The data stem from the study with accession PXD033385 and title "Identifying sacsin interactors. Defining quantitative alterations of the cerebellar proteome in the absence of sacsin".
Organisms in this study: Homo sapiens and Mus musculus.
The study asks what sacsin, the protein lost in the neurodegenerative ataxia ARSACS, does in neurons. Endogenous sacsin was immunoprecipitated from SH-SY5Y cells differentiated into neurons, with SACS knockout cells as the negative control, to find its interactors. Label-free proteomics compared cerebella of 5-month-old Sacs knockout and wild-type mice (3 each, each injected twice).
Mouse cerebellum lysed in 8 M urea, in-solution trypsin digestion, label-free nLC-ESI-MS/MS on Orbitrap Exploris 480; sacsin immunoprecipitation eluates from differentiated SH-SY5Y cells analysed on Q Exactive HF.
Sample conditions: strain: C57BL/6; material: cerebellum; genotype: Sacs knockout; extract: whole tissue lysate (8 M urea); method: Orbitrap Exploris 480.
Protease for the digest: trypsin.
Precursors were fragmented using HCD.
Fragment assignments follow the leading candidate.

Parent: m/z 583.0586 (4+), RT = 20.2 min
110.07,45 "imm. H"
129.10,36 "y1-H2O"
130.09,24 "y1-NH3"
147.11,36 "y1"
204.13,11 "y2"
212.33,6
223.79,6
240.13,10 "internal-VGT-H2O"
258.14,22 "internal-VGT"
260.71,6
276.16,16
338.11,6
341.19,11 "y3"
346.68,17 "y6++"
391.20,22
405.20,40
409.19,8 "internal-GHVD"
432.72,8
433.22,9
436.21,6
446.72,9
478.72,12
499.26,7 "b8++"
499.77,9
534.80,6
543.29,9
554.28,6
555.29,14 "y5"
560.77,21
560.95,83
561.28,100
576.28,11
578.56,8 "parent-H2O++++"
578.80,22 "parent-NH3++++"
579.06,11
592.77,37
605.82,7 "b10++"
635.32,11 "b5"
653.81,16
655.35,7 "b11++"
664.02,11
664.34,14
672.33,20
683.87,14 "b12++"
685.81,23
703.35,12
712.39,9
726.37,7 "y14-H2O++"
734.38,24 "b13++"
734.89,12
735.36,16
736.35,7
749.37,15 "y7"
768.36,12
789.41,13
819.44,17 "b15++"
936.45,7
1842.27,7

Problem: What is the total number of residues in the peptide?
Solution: Residue count: 21.

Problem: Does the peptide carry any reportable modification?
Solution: No modification to report.

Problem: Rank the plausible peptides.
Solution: {"TYVRDKPHVNVGTIGHVDHGK": "firm"}

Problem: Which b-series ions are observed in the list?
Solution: b5, b8, b10, b11, b12, b13 and b15.

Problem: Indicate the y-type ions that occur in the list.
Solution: y1, y2, y3, y5, y6 and y7.

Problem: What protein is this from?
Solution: Elongation factor Tu, mitochondrial (TUFM, P49411, Homo sapiens), residues 53 to 73 (not unique: other genes encoding it, 1).